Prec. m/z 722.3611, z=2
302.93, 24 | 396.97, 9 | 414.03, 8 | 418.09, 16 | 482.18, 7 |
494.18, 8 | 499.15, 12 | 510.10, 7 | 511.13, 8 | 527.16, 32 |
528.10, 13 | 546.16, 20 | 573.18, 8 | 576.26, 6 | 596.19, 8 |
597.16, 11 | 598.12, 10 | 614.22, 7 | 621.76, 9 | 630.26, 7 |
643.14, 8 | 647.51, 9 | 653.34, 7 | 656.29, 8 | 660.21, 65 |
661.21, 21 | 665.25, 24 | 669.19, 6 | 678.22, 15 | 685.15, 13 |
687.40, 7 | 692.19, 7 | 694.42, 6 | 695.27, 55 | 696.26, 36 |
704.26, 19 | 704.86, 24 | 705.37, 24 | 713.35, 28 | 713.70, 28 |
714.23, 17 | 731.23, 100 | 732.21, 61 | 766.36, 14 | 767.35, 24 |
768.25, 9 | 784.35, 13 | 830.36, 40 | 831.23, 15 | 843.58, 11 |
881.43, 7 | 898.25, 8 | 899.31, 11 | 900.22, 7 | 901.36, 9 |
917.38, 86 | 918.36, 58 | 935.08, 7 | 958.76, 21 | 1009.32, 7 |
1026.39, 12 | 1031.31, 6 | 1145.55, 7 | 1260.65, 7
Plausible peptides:
- ALDNLSVANQDQR (firm)
Mods: none
Chemical formula: C58H98N20O23
Monoisotopic mass: 1442.7114 Da
Precursor error: -2.6 ppm
Share of listed intensity explained: 64%
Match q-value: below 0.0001
Residues the ladder does not order: A1-L2, D3-N4, D11-R13
Fragment matches:
302.93, 24 none | 396.97, 9 none | 414.03, 8 b4+ | 418.09, 16 y3+ | 482.18, 7 none |
494.18, 8 none | 499.15, 12 a5+ | 510.10, 7 b5-NH3+ | 511.13, 8 none | 527.16, 32 b5+ |
528.10, 13 b5+ M+1 | 546.16, 20 y4+ | 573.18, 8 none | 576.26, 6 none | 596.19, 8 b6-H2O+ |
597.16, 11 b6-NH3+ | 598.12, 10 none | 614.22, 7 b6+ | 621.76, 9 none | 630.26, 7 y11++ |
643.14, 8 y5-NH3+ | 647.51, 9 none | 653.34, 7 none | 656.29, 8 none | 660.21, 65 y5+ |
661.21, 21 y5+ M+1 | 665.25, 24 none | 669.19, 6 none | 678.22, 15 none | 685.15, 13 none |
687.40, 7 none | 692.19, 7 none | 694.42, 6 none | 695.27, 55 b7-H2O+ | 696.26, 36 none |
704.26, 19 none | 704.86, 24 none | 705.37, 24 none | 713.35, 28 none | 713.70, 28 none |
714.23, 17 none | 731.23, 100 y6+ | 732.21, 61 y6+ M+1 | 766.36, 14 b8-H2O+ | 767.35, 24 b8-NH3+ |
768.25, 9 b8-NH3+ M+1 | 784.35, 13 b8+ | 830.36, 40 y7+ | 831.23, 15 y7+ M+1 | 843.58, 11 none |
881.43, 7 b9-NH3+ | 898.25, 8 b9+ | 899.31, 11 y8-H2O+ | 900.22, 7 y8-H2O+ M+1 | 901.36, 9 none |
917.38, 86 y8+ | 918.36, 58 y8+ M+1 | 935.08, 7 none | 958.76, 21 none | 1009.32, 7 b10-NH3+ |
1026.39, 12 b10+ | 1031.31, 6 none | 1145.55, 7 none | 1260.65, 7 none

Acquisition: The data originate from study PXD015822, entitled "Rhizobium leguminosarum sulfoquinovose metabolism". Material from Rhizobium cf. leguminosarum was analysed. The sample: material: whole cell lysate; treatment: sulfoquinovose. Protease used: trypsin. Which instrument and fragmentation? LTQ Orbitrap Elite and CID. The fragment scans are low resolution (about ±0.5 m/z).